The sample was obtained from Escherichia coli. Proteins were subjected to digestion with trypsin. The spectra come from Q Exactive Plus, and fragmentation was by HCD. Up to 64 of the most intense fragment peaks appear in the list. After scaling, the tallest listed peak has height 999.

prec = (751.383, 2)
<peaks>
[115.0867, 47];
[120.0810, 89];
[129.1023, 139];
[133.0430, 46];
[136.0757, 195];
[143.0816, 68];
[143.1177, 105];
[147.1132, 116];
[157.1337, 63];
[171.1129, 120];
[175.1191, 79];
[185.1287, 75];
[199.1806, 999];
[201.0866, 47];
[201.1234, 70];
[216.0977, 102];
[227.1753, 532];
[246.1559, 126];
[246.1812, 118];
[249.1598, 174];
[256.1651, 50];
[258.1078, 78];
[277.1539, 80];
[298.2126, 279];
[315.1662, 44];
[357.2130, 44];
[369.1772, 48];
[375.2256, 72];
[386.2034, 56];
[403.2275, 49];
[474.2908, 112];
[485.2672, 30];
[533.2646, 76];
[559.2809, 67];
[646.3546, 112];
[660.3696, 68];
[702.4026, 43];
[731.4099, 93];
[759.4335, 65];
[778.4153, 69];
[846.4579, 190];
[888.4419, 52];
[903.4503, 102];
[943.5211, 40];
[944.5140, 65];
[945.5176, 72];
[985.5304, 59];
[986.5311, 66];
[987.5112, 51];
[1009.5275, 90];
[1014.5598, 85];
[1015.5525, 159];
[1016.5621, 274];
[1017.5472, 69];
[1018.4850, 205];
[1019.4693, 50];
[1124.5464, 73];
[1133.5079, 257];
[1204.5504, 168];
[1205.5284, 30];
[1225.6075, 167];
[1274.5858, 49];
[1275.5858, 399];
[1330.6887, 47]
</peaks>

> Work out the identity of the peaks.
mz,ion
175.1191,y1 +R
246.1559,y2 +A
533.2646,y5 +TAD
646.3546,y6 +L
759.4335,y7 +L
846.4579,y8 +S
1009.5275,y9 +Y
1124.5464,y10 +D
1225.6075,y11 +T
277.1539,b2 +LY
315.1662,y6-NH3++
249.1598,a2
136.0757,imm. Y

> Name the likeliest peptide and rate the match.
#1 LYTDYSLLTADAR: high
Likely also present: AVTNVAELNALVER/2 at m/z 749.91, with b2 171.1129, b4 386.2034, y3 403.2275, b5 485.2672, y8 943.5211, y9 1014.5598